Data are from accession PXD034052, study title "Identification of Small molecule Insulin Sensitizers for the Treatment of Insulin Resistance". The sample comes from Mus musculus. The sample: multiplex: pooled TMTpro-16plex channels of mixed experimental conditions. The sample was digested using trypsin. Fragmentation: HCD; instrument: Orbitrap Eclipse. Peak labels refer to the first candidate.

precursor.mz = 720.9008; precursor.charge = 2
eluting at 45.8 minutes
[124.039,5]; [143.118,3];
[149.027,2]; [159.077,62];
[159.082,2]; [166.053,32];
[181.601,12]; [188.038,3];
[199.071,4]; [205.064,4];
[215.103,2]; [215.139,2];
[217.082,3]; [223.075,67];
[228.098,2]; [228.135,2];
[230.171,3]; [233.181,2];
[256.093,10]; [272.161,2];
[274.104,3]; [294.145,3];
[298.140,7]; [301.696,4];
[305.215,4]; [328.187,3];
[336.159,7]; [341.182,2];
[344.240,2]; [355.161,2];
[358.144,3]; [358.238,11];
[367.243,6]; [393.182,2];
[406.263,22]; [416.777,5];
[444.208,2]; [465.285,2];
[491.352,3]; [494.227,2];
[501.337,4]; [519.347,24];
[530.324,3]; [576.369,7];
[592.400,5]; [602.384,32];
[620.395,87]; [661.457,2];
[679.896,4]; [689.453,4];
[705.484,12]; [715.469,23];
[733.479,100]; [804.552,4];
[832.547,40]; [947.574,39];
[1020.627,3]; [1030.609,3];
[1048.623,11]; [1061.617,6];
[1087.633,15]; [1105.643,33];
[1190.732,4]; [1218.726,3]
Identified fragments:
159.077 y2-CH4SO
166.053 y1
199.071 DT-H2O internal
205.064 y2-H2O
215.103 VD internal
215.139 LT internal
217.082 DT internal
223.075 y2
228.135 GIG internal
256.093 DTG-H2O internal
272.161 y3-CH4SO
274.104 DTG internal
305.215 intact tag
328.187 IVD internal
336.159 y3
393.182 y4
406.263 b1
491.352 a2
494.227 y5
501.337 b2-H2O
519.347 b2
592.400 a3
602.384 b3-H2O
620.395 b3
705.484 a4
715.469 b4-H2O
733.479 b4
804.552 a5
832.547 b5
947.574 b6
1020.627 a7
1030.609 b7-H2O
1048.623 b7
1087.633 b8-H2O
1105.643 b8
1190.732 a9
1218.726 b9
Suggested sequence: [+304.2071]-TLTIVDTGIGM[+15.9949]
Probability: 50%
Next best: [+304.2071]-TLTLVDTGIGM[+15.9949] [50%]
Leucine and isoleucine cannot be told apart here.
Measured neutral mass: 1439.787 Da